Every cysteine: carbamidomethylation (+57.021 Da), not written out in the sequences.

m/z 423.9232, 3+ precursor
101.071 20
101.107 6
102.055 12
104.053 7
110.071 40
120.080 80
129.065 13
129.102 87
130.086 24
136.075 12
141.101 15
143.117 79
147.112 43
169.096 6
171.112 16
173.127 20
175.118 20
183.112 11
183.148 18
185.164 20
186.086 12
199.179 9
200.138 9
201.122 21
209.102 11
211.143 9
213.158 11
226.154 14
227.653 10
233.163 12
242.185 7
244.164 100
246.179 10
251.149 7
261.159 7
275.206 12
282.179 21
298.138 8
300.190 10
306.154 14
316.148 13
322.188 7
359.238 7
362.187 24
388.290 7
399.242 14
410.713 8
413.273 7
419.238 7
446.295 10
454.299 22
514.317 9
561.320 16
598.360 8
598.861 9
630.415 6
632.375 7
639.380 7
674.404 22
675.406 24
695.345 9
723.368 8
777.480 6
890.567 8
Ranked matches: {"VTVLFAGQPIPK": "99%"}
Elemental formula: C61H100N14O15
Theoretical neutral mass: 1268.7493 Da
Mass error: -1.2 ppm
Matched intensity: 45%
Bonds covered: 7 of 11
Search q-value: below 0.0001
Protein's organism: Sparus aurata
Measured neutral mass: 1268.748 Da
Peaks accounted for:
y1: 147.112
y2: 244.164
y4: 454.299
y4(2+): 227.653
y6: 639.380
b2: 201.122
b3: 300.190
b4: 413.273
y1-H2O: 129.102
y1-NH3: 130.086
y2-H2O: 226.154
b2-H2O: 183.112
b3-H2O: 282.179
a2: 173.127
imm. Q: 101.071
imm. K: 101.107
imm. F: 120.080
Probably co-isolated: APAHLFEIIKK [z=3] - b2 169.096, y2 275.206, y3 388.290, y5 630.415, y6 777.480, y7 890.567

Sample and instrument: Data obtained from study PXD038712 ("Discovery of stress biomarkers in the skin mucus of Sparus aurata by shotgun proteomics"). In terms of species, the sample is from Sparus aurata. Proteolysis: trypsin. The instrument used was Q Exactive.